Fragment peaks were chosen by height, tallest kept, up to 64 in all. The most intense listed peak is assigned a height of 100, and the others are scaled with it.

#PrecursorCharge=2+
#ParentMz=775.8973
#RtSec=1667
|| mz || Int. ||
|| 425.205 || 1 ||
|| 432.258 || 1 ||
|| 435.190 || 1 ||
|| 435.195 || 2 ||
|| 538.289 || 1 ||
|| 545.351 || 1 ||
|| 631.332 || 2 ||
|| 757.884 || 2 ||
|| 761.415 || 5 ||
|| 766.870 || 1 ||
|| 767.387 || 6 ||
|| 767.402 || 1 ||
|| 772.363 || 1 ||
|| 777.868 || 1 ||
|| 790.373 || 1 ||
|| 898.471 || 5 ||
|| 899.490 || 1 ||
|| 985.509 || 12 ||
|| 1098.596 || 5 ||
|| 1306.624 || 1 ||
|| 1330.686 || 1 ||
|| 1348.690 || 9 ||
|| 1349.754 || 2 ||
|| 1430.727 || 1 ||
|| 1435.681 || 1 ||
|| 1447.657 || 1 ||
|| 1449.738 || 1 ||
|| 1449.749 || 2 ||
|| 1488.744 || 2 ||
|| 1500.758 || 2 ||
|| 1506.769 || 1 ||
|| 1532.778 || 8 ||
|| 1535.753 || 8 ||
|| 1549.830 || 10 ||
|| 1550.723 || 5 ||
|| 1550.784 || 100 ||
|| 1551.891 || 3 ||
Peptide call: TTSYISHSEIISGR
Conf.: secure
Matched intensity: 71%
Cleavages seen: 8 of 13
Protein: GNAT family N-acetyltransferase (D1632_11435, A0A3M7L9V8)
Location: 26-39
Protein's organism: Chryseobacterium nematophagum
Observed mass: 1549.780 Da
Peaks accounted for: 432.258 is y4; 761.415 is y7; 898.471 is y8; 985.509 is y9; 1098.596 is y10; 631.332 is y11^2; 1348.690 is y12; 1449.738 is y13; 790.373 is b7; 1330.686 is y12-H2O; 435.190 is b4-H2O; 772.363 is b7-H2O; 767.387 is prec-NH3^2; 1550.784 is prec

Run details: Sample origin: Chryseobacterium nematophagum. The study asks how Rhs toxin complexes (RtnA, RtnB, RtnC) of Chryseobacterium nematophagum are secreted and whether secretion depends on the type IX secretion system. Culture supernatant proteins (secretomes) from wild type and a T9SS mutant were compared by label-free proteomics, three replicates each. Conditions of this sample: material: culture supernatant (secreted proteins); time: overnight culture; extract: TCA precipitation. The enzyme used for digestion was trypsin. MS instrument: timsTOF HT.